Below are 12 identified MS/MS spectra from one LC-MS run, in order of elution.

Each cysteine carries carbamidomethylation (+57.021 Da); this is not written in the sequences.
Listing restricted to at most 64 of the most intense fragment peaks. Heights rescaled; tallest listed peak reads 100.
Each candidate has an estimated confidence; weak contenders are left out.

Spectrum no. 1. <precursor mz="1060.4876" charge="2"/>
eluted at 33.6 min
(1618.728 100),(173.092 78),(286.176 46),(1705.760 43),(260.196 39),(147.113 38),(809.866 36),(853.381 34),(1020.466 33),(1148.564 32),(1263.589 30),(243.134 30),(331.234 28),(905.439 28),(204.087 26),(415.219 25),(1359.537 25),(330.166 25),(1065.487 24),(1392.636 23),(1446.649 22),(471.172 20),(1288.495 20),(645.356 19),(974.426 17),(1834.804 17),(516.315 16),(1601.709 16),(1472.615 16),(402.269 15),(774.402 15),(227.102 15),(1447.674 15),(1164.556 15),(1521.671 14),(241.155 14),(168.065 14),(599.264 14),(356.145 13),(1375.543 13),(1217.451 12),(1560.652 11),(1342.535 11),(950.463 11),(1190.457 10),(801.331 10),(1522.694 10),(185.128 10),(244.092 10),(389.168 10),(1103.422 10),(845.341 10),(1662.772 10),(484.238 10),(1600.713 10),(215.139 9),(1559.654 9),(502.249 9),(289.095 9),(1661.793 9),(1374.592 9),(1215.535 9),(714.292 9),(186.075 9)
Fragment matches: 1618.728 [y14], 173.092 [b2], 286.176 [b3], 1705.760 [y15], 260.196 [y2], 147.113 [y1], 809.866 [y14++], 853.381 [y15++], 1020.466 [y9], 1148.564 [y10], 1263.589 [y11], 243.134 [int(LE)], 331.234 [y3], 905.439 [y8], 415.219 [b4], 330.166 [int(LES)], 1392.636 [y12], 471.172 [int(PEED)], 645.356 [y6], 1834.804 [y16], 516.315 [y5], 1601.709 [y14-NH3], 402.269 [y4], 774.402 [y7], 227.102 [int(PE)], 1521.671 [y13], 599.264 [b11-H2O++], 356.145 [int(PEE)], 185.128 [int(AL)], 244.092 [int(EN)], 484.238 [b5-H2O], 1600.713 [y14-H2O], 215.139 [int(LE-CO)], 502.249 [b5], 1215.535 [b11], 714.292 [int(PEEDKD)]
Possible sequences:
* TALESPEEDKDMEENAALK (confidence 99%)
Precursor neutral mass: 2118.961 Da

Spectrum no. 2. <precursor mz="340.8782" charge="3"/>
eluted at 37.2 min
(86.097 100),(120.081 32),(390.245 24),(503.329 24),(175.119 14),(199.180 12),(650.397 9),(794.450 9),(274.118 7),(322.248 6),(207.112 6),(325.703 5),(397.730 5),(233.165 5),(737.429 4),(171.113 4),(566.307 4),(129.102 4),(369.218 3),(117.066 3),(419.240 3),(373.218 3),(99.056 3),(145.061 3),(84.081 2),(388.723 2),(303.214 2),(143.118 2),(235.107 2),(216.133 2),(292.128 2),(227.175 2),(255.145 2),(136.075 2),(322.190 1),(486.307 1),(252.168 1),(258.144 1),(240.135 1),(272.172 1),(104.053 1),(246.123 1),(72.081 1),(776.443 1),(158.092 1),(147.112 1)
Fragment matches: 86.097 [immonium L/I], 120.081 [immonium F], 390.245 [y3], 503.329 [y4], 175.119 [y1], 199.180 [a2], 650.397 [y5], 794.450 [y7], 274.118 [int(GSF-H2O)], 207.112 [int(SF-CO)], 325.703 [y5++], 397.730 [y7++], 737.429 [y6], 171.113 [int(LG)], 369.218 [y6++], 117.066 [int(GS-CO)], 373.218 [y3-NH3], 145.061 [int(GS)], 84.081 [immonium K-NH3], 388.723 [y7-H2O++], 303.214 [y2], 143.118 [int(LG-CO)], 235.107 [int(SF)], 216.133 [int(SK)], 292.128 [int(GSF)], 227.175 [b2], 486.307 [y4-NH3], 252.168 [y4++], 258.144 [int(LGS)], 240.135 [int(LGS-H2O)], 776.443 [y7-H2O], 158.092 [y1-NH3]
Possible sequences:
* LLGSFLSKR (confidence 99%)
Precursor neutral mass: 1019.613 Da

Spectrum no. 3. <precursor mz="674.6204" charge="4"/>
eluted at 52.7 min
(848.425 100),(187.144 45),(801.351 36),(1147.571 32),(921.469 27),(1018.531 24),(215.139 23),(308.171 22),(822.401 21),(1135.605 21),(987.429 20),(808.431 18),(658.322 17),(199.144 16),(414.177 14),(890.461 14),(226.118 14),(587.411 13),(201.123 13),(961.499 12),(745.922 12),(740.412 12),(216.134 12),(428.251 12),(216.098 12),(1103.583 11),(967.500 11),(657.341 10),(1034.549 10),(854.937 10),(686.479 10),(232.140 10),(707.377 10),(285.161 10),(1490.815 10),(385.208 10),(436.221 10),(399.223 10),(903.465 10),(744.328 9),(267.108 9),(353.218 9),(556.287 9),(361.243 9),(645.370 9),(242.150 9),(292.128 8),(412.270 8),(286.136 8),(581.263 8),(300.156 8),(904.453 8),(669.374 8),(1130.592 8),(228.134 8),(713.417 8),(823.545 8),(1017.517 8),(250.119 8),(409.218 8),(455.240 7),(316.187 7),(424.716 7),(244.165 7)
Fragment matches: 308.171 [b3], 587.411 [y5], 745.922 [y14++], 740.412 [b7], 686.479 [y6], 1490.815 [y14], 903.465 [b8], 556.287 [b5], 361.243 [y3], 412.270 [y7++], 669.374 [b6], 823.545 [y7], 455.240 [b4]
Possible sequences:
* LGHFTLAYSSKPQAADGQHVLLTIK (confidence 90%)
Precursor neutral mass: 2694.452 Da

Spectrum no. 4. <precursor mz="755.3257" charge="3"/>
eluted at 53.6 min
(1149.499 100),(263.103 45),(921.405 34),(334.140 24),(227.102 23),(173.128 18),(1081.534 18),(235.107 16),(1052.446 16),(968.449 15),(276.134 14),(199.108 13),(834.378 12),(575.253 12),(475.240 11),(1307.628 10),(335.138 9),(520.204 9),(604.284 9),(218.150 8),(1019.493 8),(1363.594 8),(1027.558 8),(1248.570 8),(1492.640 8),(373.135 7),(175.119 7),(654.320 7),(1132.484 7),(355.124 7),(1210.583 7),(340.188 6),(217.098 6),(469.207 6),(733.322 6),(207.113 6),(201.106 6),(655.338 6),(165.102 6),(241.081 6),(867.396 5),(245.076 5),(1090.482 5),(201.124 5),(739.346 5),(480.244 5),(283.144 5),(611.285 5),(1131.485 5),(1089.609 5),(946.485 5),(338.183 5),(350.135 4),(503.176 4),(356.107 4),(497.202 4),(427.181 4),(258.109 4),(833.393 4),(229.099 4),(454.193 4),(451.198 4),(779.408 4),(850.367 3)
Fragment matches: 1149.499 [y9], 263.103 [b2], 921.405 [y7], 334.140 [b3], 235.107 [a2], 1052.446 [y8], 276.134 [int(FQ)], 834.378 [y6], 575.253 [y9++], 475.240 [y3], 520.204 [int(FQED)], 604.284 [y4], 1363.594 [y11], 1248.570 [y10], 1492.640 [y12], 373.135 [int(QED)], 175.119 [y1], 1132.484 [parent++], 355.124 [int(QED-H2O)], 469.207 [a4], 733.322 [y5], 201.106 [int(PM-CO)], 245.076 [int(ED)], 1131.485 [y9-H2O], 338.183 [y2], 350.135 [int(DAY)], 497.202 [b4], 258.109 [int(QE)], 229.099 [int(PM)]
Possible sequences:
* FDAYFQEDVPMSTEEHYR (confidence 99%)
Precursor neutral mass: 2262.955 Da

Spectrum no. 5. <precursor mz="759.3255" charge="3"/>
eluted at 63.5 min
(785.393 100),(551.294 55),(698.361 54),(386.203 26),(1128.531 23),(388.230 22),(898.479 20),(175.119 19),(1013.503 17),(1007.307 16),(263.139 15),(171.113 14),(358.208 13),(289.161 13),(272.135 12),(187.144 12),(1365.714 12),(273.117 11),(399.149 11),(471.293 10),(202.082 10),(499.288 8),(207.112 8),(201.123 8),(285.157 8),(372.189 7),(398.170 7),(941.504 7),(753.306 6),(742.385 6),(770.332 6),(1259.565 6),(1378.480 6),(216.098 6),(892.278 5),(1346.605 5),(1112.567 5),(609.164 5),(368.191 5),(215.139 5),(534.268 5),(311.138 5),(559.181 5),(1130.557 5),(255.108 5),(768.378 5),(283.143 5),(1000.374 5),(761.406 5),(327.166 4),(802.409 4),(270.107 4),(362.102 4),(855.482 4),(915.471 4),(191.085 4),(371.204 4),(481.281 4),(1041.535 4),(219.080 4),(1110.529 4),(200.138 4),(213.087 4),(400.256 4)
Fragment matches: 785.393 [y6], 551.294 [y4], 698.361 [y5], 1128.531 [y9], 388.230 [y3], 898.479 [y7], 175.119 [y1], 1013.503 [y8], 263.139 [int(YV)], 171.113 [b2], 289.161 [y2], 272.135 [y2-NH3], 399.149 [int(PDGE)], 202.082 [int(NS)], 201.123 [int(LS)], 285.157 [b3], 372.189 [b4], 398.170 [int(SFY)], 753.306 [b8-NH3], 770.332 [b8], 1259.565 [y10], 1378.480 [b13], 1346.605 [y11], 534.268 [y4-NH3], 311.138 [int(FY)], 559.181 [int(PDGEC)], 283.143 [int(FY-CO)], 1000.374 [b10-NH3], 270.107 [int(PDG)], 362.102 [int(MDD)], 191.085 [int(SM-CO)], 371.204 [y3-NH3], 219.080 [int(SM)], 1110.529 [y9-H2O], 213.087 [int(PD)]
Possible sequences:
* AVNSPDGECSMDDLSFYVNR (confidence 99%)
Precursor neutral mass: 2274.955 Da

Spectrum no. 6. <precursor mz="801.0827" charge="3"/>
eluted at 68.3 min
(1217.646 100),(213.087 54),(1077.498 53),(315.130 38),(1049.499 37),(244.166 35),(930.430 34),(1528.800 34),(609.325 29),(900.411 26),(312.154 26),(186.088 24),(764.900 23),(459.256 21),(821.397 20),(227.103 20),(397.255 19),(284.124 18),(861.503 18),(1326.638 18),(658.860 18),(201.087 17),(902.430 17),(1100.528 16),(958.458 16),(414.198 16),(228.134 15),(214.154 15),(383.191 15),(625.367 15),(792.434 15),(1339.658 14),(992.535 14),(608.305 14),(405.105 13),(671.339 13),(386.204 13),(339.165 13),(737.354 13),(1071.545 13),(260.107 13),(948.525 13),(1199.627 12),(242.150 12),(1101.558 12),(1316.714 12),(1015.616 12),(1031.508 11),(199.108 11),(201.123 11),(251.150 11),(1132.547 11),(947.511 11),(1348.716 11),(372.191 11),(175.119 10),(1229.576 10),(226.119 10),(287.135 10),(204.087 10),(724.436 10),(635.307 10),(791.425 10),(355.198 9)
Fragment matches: 1217.646 [y10], 315.130 [b4], 1528.800 [y13], 609.325 [y10++], 312.154 [int(PDV)], 186.088 [b3], 764.900 [y13++], 397.255 [y3], 284.124 [int(APD)], 658.860 [y11++], 414.198 [b5], 383.191 [int(APDV)], 625.367 [y5], 992.535 [y8], 386.204 [a5], 1199.627 [y10-H2O], 1316.714 [y11], 287.135 [a4], 724.436 [y6]
Possible sequences:
* GGAEVQIFAPDVPQMHVIDHIK (confidence 99%)
Precursor neutral mass: 2400.226 Da

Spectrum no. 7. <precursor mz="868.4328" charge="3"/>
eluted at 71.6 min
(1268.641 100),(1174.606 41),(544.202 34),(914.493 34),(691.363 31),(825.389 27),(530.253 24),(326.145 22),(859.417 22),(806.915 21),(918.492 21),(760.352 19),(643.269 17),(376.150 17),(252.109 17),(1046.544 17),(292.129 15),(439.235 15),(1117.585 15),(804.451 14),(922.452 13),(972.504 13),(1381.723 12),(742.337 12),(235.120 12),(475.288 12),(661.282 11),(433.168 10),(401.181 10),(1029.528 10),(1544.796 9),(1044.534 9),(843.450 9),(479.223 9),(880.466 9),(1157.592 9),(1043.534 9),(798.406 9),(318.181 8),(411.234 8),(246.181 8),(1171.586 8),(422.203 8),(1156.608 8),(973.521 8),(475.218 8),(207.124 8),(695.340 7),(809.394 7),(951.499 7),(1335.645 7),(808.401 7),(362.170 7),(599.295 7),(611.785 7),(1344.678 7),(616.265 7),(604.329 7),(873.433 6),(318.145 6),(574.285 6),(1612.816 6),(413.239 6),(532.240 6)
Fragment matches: 1268.641 [y11], 691.363 [y12++], 825.389 [b7], 530.253 [b9++], 252.109 [b2], 292.129 [int(GYA)], 1381.723 [y12], 1544.796 [y13], 880.466 [y7], 1171.586 [y10], 951.499 [y8], 1335.645 [b11], 599.295 [b5], 611.785 [b10++], 318.145 [int(PGY)]
Possible sequences:
* HNLFSPEPHYIPGYAGFYPQLR (confidence 90%)
Precursor neutral mass: 2602.277 Da

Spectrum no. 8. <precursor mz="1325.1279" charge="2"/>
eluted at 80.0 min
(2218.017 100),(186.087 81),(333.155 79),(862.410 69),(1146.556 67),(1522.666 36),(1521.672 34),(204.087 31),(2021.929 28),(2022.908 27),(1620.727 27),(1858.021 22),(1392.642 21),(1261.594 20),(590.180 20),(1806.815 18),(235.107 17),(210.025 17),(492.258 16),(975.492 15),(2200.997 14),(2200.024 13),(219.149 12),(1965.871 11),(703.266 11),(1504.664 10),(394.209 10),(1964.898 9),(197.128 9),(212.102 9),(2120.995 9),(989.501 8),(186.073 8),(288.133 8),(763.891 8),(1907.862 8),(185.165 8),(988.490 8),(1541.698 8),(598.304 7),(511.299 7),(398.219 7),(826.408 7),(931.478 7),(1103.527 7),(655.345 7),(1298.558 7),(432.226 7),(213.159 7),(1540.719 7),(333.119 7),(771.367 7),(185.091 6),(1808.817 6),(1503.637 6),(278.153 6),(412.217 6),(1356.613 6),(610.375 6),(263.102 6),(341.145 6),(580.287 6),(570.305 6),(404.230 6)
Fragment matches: 2218.017 [y21], 186.087 [b2], 333.155 [b3], 862.410 [y8], 1146.556 [y11], 1522.666 [y14 13C], 1521.672 [y14], 2021.929 [y19], 1620.727 [y15], 1392.642 [y13], 1261.594 [y12], 1806.815 [y16], 492.258 [y4], 975.492 [y9], 2200.997 [y21-NH3], 2200.024 [y21-H2O], 1504.664 [y14-NH3], 1964.898 [y18], 197.128 [int(VP)], 2120.995 [y20], 288.133 [int(TW)], 1907.862 [y17], 826.408 [b9-NH3], 432.226 [b4], 185.091 [int(PS)], 1503.637 [y14-H2O], 412.217 [int(NLPS)], 404.230 [a4]
Possible sequences:
* GQFVPVGGTWVEMDGNLPSGESMVR (confidence 99%)
Precursor neutral mass: 2648.241 Da

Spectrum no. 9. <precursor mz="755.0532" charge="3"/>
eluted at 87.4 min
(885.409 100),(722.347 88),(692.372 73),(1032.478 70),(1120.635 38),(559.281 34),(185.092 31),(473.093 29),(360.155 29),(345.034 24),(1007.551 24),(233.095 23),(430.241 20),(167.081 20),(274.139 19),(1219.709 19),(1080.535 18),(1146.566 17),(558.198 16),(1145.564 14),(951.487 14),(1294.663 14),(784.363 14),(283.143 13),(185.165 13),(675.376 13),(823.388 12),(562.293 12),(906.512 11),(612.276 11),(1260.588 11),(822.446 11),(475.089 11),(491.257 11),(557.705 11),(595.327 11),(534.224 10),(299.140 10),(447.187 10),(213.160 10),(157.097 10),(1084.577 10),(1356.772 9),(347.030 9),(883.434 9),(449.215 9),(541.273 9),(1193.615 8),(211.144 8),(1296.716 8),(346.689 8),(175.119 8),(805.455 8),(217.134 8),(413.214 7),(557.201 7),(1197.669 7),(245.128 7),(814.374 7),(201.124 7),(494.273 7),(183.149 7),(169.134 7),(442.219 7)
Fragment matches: 692.372 [y6], 1120.635 [y10], 1007.551 [y9], 233.095 [a2], 1219.709 [y11], 906.512 [y8], 595.327 [y5], 1356.772 [y12], 346.689 [y6++], 175.119 [y1], 805.455 [y7]
Possible sequences:
* EMPSAYDLHVLTTIPGLSYR (confidence 90%)
Precursor neutral mass: 2262.138 Da

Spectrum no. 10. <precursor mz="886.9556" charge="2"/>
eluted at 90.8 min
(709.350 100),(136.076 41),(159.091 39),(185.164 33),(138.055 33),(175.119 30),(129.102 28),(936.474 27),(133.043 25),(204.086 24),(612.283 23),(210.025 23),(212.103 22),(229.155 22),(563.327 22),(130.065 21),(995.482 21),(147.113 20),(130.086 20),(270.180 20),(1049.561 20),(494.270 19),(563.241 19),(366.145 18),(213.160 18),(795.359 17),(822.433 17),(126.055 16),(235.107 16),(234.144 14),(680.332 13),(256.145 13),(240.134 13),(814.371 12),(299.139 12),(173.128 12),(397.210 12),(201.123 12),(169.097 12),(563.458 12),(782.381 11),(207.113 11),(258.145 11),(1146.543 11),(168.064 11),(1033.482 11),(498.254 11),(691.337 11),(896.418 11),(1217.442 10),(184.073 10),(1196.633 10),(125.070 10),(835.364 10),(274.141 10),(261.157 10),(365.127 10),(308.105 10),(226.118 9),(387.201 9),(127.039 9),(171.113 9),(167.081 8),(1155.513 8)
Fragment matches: 709.350 [y6], 136.076 [immonium Y], 185.164 [a2], 129.102 [y1-H2O], 936.474 [y8], 133.043 [immonium C(cam)], 147.113 [y1], 130.086 [y1-NH3], 270.180 [b3], 1049.561 [y9], 563.241 [int(PNTYS)], 213.160 [b2], 822.433 [y7], 234.144 [y2], 397.210 [y3], 498.254 [y4], 691.337 [y6-H2O], 1196.633 [y10], 365.127 [int(GFC)]
Possible sequences:
* VLGFCFLNLPNTYSK (confidence 99%)
Precursor neutral mass: 1771.897 Da

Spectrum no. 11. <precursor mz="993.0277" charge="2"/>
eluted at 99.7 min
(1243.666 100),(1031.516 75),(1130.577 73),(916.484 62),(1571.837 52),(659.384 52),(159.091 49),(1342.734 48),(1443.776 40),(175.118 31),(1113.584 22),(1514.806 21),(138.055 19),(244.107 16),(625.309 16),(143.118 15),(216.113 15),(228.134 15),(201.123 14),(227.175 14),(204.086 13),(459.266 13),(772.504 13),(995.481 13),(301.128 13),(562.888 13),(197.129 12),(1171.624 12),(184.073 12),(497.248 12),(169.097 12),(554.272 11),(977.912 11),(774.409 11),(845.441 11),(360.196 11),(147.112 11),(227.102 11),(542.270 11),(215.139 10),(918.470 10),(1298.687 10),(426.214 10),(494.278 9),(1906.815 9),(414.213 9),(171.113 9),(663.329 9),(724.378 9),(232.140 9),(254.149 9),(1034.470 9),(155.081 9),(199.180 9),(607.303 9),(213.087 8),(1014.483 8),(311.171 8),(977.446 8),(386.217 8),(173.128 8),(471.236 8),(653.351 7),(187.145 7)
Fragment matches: 1243.666 [y12], 1031.516 [y10], 1130.577 [y11], 916.484 [y9], 1571.837 [y16], 659.384 [y6], 159.091 [immonium W], 1342.734 [y13], 1443.776 [y14], 175.118 [y1], 1514.806 [y15], 244.107 [int(GW)], 625.309 [b7-H2O], 143.118 [a2], 216.113 [int(GW-CO)], 228.134 [b3], 201.123 [int(TV)], 459.266 [y4], 301.128 [int(GWG)], 774.409 [y7], 845.441 [y8], 360.196 [y3], 542.270 [b6], 414.213 [b4], 171.113 [b2], 724.378 [b8-H2O], 232.140 [y2], 1014.483 [y10-NH3], 386.217 [a4], 173.128 [int(TV-CO)], 471.236 [b5]
Possible sequences:
* AVGWGATVLVDAADTVVQGR (confidence 99%)
Precursor neutral mass: 1984.041 Da

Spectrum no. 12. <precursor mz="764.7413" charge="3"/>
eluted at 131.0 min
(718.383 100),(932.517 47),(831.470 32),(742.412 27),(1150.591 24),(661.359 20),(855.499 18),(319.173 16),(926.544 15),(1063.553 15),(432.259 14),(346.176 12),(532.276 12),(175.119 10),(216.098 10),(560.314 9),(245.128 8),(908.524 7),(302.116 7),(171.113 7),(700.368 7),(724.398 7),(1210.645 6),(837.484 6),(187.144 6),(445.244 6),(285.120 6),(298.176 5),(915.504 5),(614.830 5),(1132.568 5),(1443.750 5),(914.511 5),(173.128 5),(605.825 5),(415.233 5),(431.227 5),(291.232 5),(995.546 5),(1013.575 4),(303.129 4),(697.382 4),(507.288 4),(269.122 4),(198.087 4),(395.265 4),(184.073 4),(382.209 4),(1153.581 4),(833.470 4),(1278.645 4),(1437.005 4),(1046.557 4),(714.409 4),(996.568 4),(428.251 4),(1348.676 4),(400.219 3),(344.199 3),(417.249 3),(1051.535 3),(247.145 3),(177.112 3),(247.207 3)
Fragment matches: 718.383 [y7], 932.517 [y9], 831.470 [y8], 742.412 [b7], 1150.591 [y11], 661.359 [y6], 855.499 [b8], 319.173 [y3], 926.544 [b9], 1063.553 [y10], 432.259 [y4], 346.176 [b3], 532.276 [b5], 175.119 [y1], 216.098 [int(SQ)], 560.314 [y5], 245.128 [y2-NH3], 908.524 [b9-H2O], 171.113 [a2], 700.368 [y7-H2O], 724.398 [b7-H2O], 1210.645 [b12-H2O], 837.484 [b8-H2O], 445.244 [b4], 285.120 [int(SQS-H2O)], 298.176 [int(SPL)], 1132.568 [y11-H2O], 914.511 [y9-H2O], 415.233 [y4-NH3], 431.227 [int(PFVS)], 995.546 [b10-H2O], 1013.575 [b10], 303.129 [int(SQS)], 198.087 [int(SQ-H2O)], 395.265 [int(PLLA)], 1278.645 [y12], 400.219 [int(LASQ)], 344.199 [int(PFV)], 417.249 [a4], 247.145 [int(FV)]
Possible sequences:
* TPFVSPLLASQSMTIGTQIGSR as its M+1 isotope (confidence 90%)
Precursor neutral mass: 2291.202 Da (M+1 peak)

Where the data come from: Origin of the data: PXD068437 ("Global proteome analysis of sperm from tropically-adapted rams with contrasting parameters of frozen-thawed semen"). Species: Ovis aries. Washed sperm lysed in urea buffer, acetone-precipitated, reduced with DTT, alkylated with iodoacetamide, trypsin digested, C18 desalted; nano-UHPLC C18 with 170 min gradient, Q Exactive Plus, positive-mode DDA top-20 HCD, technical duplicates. The sample: strain: hair sheep. Protein cleavage by trypsin. Spectrometer: Q Exactive Plus.